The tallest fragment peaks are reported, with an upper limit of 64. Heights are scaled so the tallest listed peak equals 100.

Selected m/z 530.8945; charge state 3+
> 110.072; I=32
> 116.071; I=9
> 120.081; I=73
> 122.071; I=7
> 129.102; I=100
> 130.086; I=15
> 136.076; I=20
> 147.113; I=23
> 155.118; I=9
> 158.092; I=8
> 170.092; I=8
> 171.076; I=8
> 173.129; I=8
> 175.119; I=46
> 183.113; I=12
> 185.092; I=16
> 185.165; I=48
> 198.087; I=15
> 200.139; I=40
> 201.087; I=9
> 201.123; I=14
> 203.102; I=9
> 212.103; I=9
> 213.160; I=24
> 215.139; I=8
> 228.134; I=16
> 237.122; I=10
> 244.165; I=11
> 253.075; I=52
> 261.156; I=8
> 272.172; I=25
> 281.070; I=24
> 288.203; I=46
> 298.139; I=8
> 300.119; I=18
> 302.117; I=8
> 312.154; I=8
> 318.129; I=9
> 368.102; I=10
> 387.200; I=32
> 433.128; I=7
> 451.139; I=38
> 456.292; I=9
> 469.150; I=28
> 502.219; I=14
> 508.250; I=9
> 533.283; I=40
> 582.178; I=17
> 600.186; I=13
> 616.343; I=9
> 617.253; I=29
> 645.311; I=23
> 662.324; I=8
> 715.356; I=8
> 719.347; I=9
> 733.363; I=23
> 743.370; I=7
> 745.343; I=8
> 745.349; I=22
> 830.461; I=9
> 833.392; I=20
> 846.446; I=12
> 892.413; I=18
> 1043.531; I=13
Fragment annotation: {"y1 +P": 116.071, "y2 +R": 272.172, "y3 +D": 387.200, "y4 +D": 502.219, "y5 +D": 617.253, "y6 +K": 745.349, "y7 +F": 892.413, "b2 +C(pyrocam)H": 281.070, "b3 +S": 368.102, "b4 +T": 469.150, "b5 +M": 600.186, "b4-H2O": 451.139, "b5-H2O": 582.178, "a2": 253.075, "imm. H": 110.072, "imm. F": 120.081}
Rank 1: C(pyrocam)HSTMVFKDDDRP
Confidence: leaning
Measured neutral mass: 1589.662 Da

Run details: Species in the dataset: Spodoptera frugiperda and Trichoplusia ni. Recorded for this sample: strain: Sf21; material: cells; extract: tryptic peptides, high pH reversed-phase prefractionated; method: MaxQuant Andromeda peak list, HCD FTMS. Enzyme: trypsin. Note that fragments of known charge are reported as if singly charged.